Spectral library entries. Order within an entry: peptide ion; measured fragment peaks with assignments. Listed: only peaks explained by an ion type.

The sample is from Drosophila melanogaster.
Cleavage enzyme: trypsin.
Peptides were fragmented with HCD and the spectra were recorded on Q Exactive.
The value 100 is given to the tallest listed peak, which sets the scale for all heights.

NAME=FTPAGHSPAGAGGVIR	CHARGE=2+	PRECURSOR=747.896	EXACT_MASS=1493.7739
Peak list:
m/z: 110.07 Int.: 27 <Imm-H>
m/z: 120.08 Int.: 13 <Imm-F>
m/z: 175.12 Int.: 22 <y1>
m/z: 221.13 Int.: 15 <a2>
m/z: 226.12 Int.: 10 <int(PAG)>
m/z: 249.12 Int.: 8 <b2>
m/z: 282.12 Int.: 6 <int(GHS)>
m/z: 363.18 Int.: 13 <int(PAGH)>
m/z: 450.21 Int.: 18 <int(PAGHS)>
m/z: 502.27 Int.: 11 <y11-H2O++>
m/z: 511.28 Int.: 6 <y11++>
m/z: 539.79 Int.: 6 <y12++>
m/z: 540.29 Int.: 6 <y12++ isotope>
m/z: 575.31 Int.: 6 <y13++>
m/z: 593.28 Int.: 4 <b6-H2O>
m/z: 611.30 Int.: 5 <b6>
m/z: 614.83 Int.: 29 <y14-H2O++>
m/z: 623.84 Int.: 60 <y14++>
m/z: 629.37 Int.: 7 <y7>
m/z: 674.36 Int.: 8 <y15++>
m/z: 698.32 Int.: 5 <b7>
m/z: 738.89 Int.: 11 <prec-H2O++>
m/z: 797.46 Int.: 100 <y9>
m/z: 884.49 Int.: 60 <y10>
m/z: 1021.56 Int.: 12 <y11>
m/z: 1078.57 Int.: 15 <y12>
m/z: 1149.61 Int.: 9 <y13>
m/z: 1246.66 Int.: 16 <y14>
//
Reliability: near certain, 99%

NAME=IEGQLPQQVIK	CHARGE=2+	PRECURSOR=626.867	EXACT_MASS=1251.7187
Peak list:
m/z: 101.07 Int.: 25 <Imm-Q>
m/z: 102.06 Int.: 13 <Imm-E>
m/z: 129.10 Int.: 43 <y1-H2O>
m/z: 130.09 Int.: 21 <y1-NH3>
m/z: 147.11 Int.: 36 <y1>
m/z: 215.14 Int.: 68 <a2>
m/z: 243.13 Int.: 49 <b2>
m/z: 260.20 Int.: 8 <y2>
m/z: 297.12 Int.: 21 <int(EGQ-H2O)>
m/z: 299.17 Int.: 8 <int(GQL)>
m/z: 300.15 Int.: 7 <b3>
m/z: 315.13 Int.: 21 <int(EGQ)>
m/z: 354.18 Int.: 37 <int(PQQ)>
m/z: 356.72 Int.: 9 <y6++>
m/z: 400.22 Int.: 6 <a4>
m/z: 428.21 Int.: 15 <b4>
m/z: 453.25 Int.: 36 <int(PQQV)>
m/z: 487.32 Int.: 10 <y4>
m/z: 566.33 Int.: 17 <int(PQQVI)>
m/z: 712.43 Int.: 100 <y6>
m/z: 825.52 Int.: 21 <y7>
m/z: 1010.61 Int.: 31 <y9>
m/z: 1139.65 Int.: 9 <y10>
//
Reliability: near certain, 99%

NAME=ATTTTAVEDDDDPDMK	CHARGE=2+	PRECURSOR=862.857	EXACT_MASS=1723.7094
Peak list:
m/z: 129.10 Int.: 21 <y1-H2O>
m/z: 130.09 Int.: 11 <y1-NH3>
m/z: 145.10 Int.: 10 <a2>
m/z: 147.11 Int.: 17 <y1>
m/z: 155.08 Int.: 8 <b2-H2O>
m/z: 171.11 Int.: 4 <int(AV)>
m/z: 173.09 Int.: 16 <b2>
m/z: 185.09 Int.: 30 <int(DP-CO)>
m/z: 201.12 Int.: 41 <int(VE-CO)>
m/z: 203.10 Int.: 9 <int(TT)>
m/z: 213.09 Int.: 15 <int(DP)>
m/z: 229.12 Int.: 18 <int(VE)>
m/z: 256.13 Int.: 29 <b3-H2O>
m/z: 274.14 Int.: 8 <b3>
m/z: 278.15 Int.: 38 <y2>
m/z: 344.13 Int.: 8 <int(PDM)>
m/z: 357.18 Int.: 22 <b4-H2O>
m/z: 458.22 Int.: 14 <b5-H2O>
m/z: 472.22 Int.: 10 <y4-H2O>
m/z: 490.23 Int.: 100 <y4>
m/z: 529.26 Int.: 8 <b6-H2O>
m/z: 605.25 Int.: 14 <y5>
m/z: 720.28 Int.: 9 <y6>
m/z: 835.31 Int.: 11 <y7>
m/z: 950.33 Int.: 17 <y8>
m/z: 1061.36 Int.: 4 <y9-H2O>
m/z: 1079.38 Int.: 37 <y9>
m/z: 1178.45 Int.: 26 <y10>
m/z: 1249.49 Int.: 21 <y11>
m/z: 1350.52 Int.: 11 <y12>
//
Reliability: very likely, 90%

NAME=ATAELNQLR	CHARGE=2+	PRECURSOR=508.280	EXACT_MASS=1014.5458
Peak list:
m/z: 101.07 Int.: 40 <Imm-Q>
m/z: 102.06 Int.: 36 <Imm-E>
m/z: 112.09 Int.: 14 <Imm-R-NH3>
m/z: 145.10 Int.: 75 <a2>
m/z: 155.08 Int.: 68 <b2-H2O>
m/z: 158.09 Int.: 35 <y1-NH3>
m/z: 173.09 Int.: 62 <b2>
m/z: 175.12 Int.: 100 <y1>
m/z: 226.12 Int.: 37 <b3-H2O>
m/z: 288.20 Int.: 24 <y2>
m/z: 530.30 Int.: 64 <y4>
m/z: 643.39 Int.: 89 <y5>
m/z: 772.43 Int.: 66 <y6>
m/z: 843.47 Int.: 94 <y7>
//
Reliability: near certain, 99%

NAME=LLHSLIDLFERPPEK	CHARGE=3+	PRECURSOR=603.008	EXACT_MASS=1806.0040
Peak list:
m/z: 102.06 Int.: 10 <Imm-E>
m/z: 110.07 Int.: 98 <Imm-H>
m/z: 120.08 Int.: 100 <Imm-F>
m/z: 129.10 Int.: 48 <y1-H2O>
m/z: 130.09 Int.: 21 <y1-NH3>
m/z: 147.11 Int.: 32 <y1>
m/z: 173.13 Int.: 22 <int(SL-CO)>
m/z: 183.11 Int.: 6 <int(SL-H2O)>
m/z: 187.11 Int.: 7 <y3++>
m/z: 199.18 Int.: 23 <a2>
m/z: 201.12 Int.: 21 <int(SL)>
m/z: 225.10 Int.: 20 <int(HS)>
m/z: 229.12 Int.: 6 <int(ID)>
m/z: 251.15 Int.: 13 <int(LH)>
m/z: 338.18 Int.: 8 <int(LHS)>
m/z: 342.20 Int.: 6 <int(LID)>
m/z: 364.23 Int.: 13 <b3>
m/z: 429.23 Int.: 7 <int(SLID)>
m/z: 451.26 Int.: 8 <b4>
m/z: 451.74 Int.: 7 <y7++>
m/z: 470.26 Int.: 14 <y4>
m/z: 527.62 Int.: 15 <y13+++>
m/z: 546.34 Int.: 7 <b5-H2O>
m/z: 626.36 Int.: 9 <y5>
m/z: 722.39 Int.: 8 <y12++>
m/z: 755.40 Int.: 24 <y6>
m/z: 792.45 Int.: 10 <b7>
m/z: 902.47 Int.: 26 <y7>
m/z: 1130.58 Int.: 14 <y9>
//
Reliability: near certain, 99%

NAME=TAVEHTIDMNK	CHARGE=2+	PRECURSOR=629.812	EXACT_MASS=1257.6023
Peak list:
m/z: 102.06 Int.: 12 <Imm-E>
m/z: 110.07 Int.: 44 <Imm-H>
m/z: 129.10 Int.: 100 <y1-H2O>
m/z: 130.09 Int.: 24 <y1-NH3>
m/z: 145.10 Int.: 36 <a2>
m/z: 147.11 Int.: 45 <y1>
m/z: 173.09 Int.: 62 <b2>
m/z: 244.13 Int.: 11 <y2-NH3>
m/z: 261.16 Int.: 20 <y2>
m/z: 300.16 Int.: 37 <int(AVE)>
m/z: 392.20 Int.: 13 <y3>
m/z: 429.71 Int.: 11 <y7++>
m/z: 467.23 Int.: 11 <int(VEHT)>
m/z: 507.22 Int.: 11 <y4>
m/z: 620.31 Int.: 12 <y5>
m/z: 721.36 Int.: 15 <y6>
m/z: 858.41 Int.: 19 <y7>
m/z: 867.42 Int.: 19 <b8>
//
Reliability: very likely, 90%